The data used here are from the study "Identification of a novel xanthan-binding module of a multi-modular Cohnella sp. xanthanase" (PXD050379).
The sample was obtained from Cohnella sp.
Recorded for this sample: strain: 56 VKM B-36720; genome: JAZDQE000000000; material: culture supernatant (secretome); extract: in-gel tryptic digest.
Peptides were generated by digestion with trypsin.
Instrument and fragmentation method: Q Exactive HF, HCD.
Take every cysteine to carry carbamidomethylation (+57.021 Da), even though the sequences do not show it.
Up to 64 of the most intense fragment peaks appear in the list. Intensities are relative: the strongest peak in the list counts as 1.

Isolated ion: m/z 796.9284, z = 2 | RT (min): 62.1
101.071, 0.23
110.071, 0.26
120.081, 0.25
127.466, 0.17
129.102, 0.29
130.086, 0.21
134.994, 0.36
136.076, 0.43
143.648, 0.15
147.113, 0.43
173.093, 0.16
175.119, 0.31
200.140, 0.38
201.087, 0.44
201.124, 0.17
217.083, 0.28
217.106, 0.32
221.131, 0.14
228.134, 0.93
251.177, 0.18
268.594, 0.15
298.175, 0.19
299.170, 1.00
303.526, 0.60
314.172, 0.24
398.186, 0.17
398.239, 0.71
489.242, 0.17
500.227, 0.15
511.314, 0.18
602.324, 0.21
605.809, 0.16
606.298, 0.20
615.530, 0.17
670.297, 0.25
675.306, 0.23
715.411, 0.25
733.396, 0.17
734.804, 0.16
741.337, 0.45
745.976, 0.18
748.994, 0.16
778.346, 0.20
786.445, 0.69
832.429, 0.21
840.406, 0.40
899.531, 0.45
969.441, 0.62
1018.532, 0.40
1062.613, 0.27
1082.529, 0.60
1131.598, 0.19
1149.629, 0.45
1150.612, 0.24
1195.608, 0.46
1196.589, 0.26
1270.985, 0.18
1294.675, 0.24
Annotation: b3+ (299.170); b2+ (228.134); b4+ (398.239); y8+ (969.441); y9+ (1082.529); y10+ (1195.608); y6+ (741.337); imm. Y (136.076); y7+ (840.406); y9-CH4SO+ (1018.532); a2+ (200.140); y1+ (175.119); y5+ (670.297); y11+ (1294.675); y5-CH4SO+ (606.298)
Peptide matches:
  NLAVILEVAAM(ox)NYR [99%]
Formula: C70H117N19O21S | Precursor error: +1.9 ppm | Bond coverage: 9 of 13 | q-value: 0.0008 | Protein match: HPr kinase/phosphorylase (hprK, A0A3D9I6W2) | Residues: 271-284 | Order not shown by the fragments: N1-L2, A10-Y13